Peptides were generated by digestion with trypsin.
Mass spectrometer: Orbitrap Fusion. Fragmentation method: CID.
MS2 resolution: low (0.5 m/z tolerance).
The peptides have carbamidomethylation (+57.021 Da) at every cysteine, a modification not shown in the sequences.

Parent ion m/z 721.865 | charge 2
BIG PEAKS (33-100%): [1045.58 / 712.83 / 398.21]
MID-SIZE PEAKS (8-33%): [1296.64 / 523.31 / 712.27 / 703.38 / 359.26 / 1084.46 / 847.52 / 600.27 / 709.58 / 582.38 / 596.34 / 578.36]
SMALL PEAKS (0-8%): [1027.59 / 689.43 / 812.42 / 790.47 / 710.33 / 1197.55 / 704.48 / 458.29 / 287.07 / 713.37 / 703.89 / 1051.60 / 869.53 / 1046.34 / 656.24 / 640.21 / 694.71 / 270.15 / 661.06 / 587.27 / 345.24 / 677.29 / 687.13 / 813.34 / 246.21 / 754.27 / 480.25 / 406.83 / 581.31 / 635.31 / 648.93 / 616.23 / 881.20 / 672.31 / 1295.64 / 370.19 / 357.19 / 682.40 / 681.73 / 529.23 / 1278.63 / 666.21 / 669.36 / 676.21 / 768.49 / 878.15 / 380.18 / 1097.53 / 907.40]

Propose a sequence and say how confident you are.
{"(-17.03)-QSAQPTGTCAVLVK": 0.99}

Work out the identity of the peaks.
246.21 y2, 359.26 y3, 458.29 y4, 689.43 y6, 790.47 y7, 847.52 y8, 1045.58 y10, 523.31 y10++, 270.15 b3, 398.21 b4, 596.34 b6, 754.27 b8, 1084.46 b11, 1197.55 b12, 1296.64 b13, 672.31 y6-NH3, 1027.59 y10-H2O, 380.18 b4-H2O, 635.31 b7-H2O, 1278.63 b13-H2O, 370.19 a4, 578.36 b6-H2O or y11-H2O++, 712.83 prec-H2O++

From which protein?
Adenosine kinase (AB1Y20_022807, A0AB34JEE0), residues 114 to 127.

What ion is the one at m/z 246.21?
Identity of m/z 246.21: y2 - the last 2 residues (VK), charge 1+.

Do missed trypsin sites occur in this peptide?
None were missed.